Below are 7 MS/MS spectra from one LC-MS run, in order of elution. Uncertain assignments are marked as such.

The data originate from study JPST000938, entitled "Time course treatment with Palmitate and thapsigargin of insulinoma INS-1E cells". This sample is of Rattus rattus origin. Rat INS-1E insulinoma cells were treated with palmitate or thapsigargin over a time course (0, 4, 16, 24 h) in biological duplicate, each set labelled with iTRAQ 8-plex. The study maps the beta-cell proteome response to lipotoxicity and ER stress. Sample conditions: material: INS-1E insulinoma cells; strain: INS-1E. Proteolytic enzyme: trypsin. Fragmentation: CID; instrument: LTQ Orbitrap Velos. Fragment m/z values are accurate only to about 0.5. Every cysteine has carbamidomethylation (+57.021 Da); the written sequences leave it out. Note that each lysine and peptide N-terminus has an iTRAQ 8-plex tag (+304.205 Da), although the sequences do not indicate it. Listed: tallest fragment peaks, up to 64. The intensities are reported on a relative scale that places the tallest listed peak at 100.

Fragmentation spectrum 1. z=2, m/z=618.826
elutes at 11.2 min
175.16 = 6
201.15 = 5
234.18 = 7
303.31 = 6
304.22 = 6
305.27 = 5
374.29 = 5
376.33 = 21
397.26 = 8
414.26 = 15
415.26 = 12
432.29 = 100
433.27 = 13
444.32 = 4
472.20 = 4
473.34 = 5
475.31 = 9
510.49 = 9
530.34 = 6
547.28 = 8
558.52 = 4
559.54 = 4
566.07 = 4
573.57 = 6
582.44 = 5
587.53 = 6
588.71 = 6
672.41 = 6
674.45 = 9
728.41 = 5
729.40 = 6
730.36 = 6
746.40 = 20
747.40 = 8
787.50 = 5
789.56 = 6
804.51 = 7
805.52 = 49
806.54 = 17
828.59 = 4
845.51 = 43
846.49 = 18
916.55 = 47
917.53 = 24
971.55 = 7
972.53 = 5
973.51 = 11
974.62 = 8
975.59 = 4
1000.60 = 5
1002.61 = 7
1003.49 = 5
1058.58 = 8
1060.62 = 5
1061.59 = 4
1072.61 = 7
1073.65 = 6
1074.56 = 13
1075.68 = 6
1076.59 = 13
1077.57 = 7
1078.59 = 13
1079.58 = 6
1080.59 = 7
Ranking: none found

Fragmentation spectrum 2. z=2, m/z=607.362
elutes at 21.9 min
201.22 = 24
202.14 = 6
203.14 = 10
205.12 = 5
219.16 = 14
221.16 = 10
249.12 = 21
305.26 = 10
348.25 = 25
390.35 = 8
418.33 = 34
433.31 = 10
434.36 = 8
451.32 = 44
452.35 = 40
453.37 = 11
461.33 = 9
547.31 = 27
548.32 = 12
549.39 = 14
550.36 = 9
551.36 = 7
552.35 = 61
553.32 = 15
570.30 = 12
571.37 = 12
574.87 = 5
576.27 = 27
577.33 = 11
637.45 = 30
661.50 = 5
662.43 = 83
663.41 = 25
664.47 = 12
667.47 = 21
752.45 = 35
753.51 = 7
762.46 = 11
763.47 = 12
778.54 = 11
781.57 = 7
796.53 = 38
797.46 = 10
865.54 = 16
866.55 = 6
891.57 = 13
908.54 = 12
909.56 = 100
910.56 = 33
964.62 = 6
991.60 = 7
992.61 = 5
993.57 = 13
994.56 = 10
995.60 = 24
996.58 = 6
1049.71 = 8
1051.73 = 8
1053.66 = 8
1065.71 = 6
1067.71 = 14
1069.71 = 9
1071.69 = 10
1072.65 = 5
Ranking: no confident match

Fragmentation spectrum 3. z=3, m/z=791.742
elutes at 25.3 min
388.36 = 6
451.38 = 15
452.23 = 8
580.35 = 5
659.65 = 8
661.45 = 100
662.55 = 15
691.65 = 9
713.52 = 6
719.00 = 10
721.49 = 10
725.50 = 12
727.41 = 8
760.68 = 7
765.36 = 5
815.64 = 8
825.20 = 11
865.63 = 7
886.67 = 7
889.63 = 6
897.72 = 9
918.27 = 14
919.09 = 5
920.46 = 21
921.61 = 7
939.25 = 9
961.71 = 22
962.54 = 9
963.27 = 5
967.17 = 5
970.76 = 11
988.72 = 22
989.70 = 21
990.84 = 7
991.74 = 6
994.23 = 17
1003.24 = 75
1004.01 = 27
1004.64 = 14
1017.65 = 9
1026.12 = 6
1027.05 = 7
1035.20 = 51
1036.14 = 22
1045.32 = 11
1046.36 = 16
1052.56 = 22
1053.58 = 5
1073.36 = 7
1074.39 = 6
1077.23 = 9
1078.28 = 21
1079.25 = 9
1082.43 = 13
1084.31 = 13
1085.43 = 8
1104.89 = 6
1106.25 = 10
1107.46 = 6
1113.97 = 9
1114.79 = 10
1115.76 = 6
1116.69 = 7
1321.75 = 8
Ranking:
1. M[+15.9949]SGEIVDSSRAPGGEEK - almost certain
Share of listed intensity explained: 30% | Backbone bonds with an ion: 8 of 16 | Residues whose order the peaks leave open: I5-D7, S8-A11, P12-E15
Matched peaks:
451.38  y_1
580.35  y_2
661.45  y_10++
725.50  b_4
727.41  b_11++
825.20  y_13++
889.63  y_14++
897.72  b_15++
918.27  y_15++
920.46  y_6
921.61  y_6 isotope
961.71  y_16++
1052.56  b_7
1053.58  b_7 isotope
1321.75  y_10

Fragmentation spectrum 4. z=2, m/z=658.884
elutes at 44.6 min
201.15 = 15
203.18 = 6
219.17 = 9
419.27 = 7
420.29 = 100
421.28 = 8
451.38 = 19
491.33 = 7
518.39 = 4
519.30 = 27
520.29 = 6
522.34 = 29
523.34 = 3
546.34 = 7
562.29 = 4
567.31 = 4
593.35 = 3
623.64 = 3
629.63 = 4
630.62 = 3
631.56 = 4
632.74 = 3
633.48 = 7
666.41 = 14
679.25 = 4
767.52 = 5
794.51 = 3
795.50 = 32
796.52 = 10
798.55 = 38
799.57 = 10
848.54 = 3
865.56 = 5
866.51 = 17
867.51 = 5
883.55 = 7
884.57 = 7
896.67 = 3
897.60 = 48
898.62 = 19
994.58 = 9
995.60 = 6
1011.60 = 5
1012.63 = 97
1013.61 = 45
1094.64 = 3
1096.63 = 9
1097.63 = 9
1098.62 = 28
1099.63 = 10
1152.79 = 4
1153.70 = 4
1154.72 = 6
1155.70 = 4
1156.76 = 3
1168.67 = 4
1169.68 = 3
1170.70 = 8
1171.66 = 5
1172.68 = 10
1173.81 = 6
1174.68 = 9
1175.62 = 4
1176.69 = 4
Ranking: unknown

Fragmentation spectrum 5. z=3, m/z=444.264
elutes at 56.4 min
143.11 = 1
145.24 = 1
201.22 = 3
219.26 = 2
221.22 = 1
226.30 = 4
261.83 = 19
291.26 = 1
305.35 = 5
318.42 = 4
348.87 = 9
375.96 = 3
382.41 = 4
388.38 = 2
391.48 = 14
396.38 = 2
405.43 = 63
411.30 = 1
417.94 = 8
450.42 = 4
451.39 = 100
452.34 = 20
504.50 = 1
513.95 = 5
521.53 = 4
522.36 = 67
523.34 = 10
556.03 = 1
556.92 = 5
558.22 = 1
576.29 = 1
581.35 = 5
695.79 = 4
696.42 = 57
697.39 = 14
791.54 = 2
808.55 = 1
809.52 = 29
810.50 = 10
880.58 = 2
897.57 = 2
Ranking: unassigned

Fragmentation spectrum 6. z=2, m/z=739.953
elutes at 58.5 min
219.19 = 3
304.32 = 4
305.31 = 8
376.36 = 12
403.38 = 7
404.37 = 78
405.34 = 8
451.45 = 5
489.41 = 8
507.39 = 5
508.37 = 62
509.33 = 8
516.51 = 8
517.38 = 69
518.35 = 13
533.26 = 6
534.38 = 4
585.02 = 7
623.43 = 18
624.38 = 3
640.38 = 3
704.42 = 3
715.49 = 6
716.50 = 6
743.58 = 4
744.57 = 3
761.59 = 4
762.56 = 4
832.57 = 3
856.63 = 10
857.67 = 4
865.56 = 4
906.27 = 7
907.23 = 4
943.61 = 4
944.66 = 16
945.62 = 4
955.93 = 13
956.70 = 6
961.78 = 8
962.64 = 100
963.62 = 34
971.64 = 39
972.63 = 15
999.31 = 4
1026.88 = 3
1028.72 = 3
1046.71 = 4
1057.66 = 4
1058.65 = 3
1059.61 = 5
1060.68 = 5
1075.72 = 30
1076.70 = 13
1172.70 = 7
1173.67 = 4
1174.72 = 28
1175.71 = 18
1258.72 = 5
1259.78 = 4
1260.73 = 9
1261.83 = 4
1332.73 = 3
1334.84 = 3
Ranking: unassigned

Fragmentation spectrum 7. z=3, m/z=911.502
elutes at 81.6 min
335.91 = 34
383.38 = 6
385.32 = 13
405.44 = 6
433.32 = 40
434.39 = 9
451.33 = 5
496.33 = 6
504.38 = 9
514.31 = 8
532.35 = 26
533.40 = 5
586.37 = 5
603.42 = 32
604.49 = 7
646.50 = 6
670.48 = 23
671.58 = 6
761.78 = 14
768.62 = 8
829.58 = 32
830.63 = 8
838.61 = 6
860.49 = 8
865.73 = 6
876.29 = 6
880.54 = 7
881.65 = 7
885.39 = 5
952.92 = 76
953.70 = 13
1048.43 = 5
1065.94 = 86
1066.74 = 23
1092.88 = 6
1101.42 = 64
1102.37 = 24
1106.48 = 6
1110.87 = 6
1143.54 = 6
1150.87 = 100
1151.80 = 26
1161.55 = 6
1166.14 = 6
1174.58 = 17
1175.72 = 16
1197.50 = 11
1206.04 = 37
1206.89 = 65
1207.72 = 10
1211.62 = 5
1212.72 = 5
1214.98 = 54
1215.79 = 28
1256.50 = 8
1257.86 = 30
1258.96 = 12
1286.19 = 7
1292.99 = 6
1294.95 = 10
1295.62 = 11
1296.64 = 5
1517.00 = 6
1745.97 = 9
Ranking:
1. QVAPEPGVEVTFYLLDREPLR - highly likely
Share of listed intensity explained: 55% | Backbone bonds with an ion: 8 of 20 | Residues whose order the peaks leave open: P4-E5, P6-E9, V10-D16, P19-R21
Matched peaks:
335.91  y_5++
385.32  y_3
405.44  a_1
433.32  b_1
434.39  b_1 isotope
496.33  y_4-H2O
504.38  a_2
514.31  y_4
532.35  b_2
533.40  b_2 isotope
586.37  b_3-NH3
603.42  b_3
604.49  b_3 isotope
670.48  y_5
671.58  y_5 isotope
761.78  y_12++ or y_20-H2O+++
829.58  b_5
830.63  b_5 isotope
880.54  y_7-H2O
952.92  y_16++
1065.94  y_18++
1101.42  y_19++
1150.87  y_20++
1174.58  b_18++ or y_9
1211.62  b_9